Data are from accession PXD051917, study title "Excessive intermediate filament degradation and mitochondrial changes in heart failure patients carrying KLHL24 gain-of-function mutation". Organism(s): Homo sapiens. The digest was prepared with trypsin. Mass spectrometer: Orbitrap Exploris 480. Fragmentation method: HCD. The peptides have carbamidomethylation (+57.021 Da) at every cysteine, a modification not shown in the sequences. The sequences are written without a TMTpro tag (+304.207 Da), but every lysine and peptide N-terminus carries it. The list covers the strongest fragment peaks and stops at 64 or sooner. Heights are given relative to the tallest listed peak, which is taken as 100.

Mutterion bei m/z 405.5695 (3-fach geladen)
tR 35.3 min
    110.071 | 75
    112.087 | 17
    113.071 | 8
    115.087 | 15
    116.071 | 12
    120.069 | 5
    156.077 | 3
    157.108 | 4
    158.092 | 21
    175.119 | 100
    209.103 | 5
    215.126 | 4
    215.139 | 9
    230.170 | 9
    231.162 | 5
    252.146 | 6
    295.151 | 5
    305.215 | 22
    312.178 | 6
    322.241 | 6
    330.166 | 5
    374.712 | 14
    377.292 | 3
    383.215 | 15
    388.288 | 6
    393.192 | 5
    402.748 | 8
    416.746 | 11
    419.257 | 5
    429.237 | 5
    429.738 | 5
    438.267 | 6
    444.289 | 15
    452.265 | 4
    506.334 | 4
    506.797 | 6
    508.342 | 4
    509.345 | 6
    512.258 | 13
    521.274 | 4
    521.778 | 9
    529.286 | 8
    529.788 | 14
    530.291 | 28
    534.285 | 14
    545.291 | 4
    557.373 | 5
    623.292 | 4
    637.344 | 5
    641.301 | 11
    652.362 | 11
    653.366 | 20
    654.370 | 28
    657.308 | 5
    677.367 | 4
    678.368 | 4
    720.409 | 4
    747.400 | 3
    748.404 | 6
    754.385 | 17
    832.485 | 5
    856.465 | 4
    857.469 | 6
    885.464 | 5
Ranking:
* RLEEAHR (confidence 0.99)
Modifications: only the fixed ones
Formula: C45[13C]7H88N16[15N]2O15
Cleavages seen: 6 of 6
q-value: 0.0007
Protein match: Spectrin beta chain, non-erythrocytic 1 (SPTBN1, Q01082)
Protein positions: 1587-1593
Species: Homo sapiens
Order not shown by the fragments: none
Ions assigned: {"110.071": "imm H", "112.087": "imm R-NH3", "157.108": "y1-H2O+", "158.092": "y1-NH3+", "175.119": "y1+", "209.103": "internal AH", "231.162": "b1++", "295.151": "y2-NH3+", "305.215": "cleaved tag", "312.178": "y2+", "383.215": "y3+", "416.746": "b4++", "452.265": "b5++", "512.258": "y4+", "557.373": "b2-NH3+", "623.292": "y5-H2O+", "641.301": "y5+", "754.385": "y6+", "832.485": "b4+"}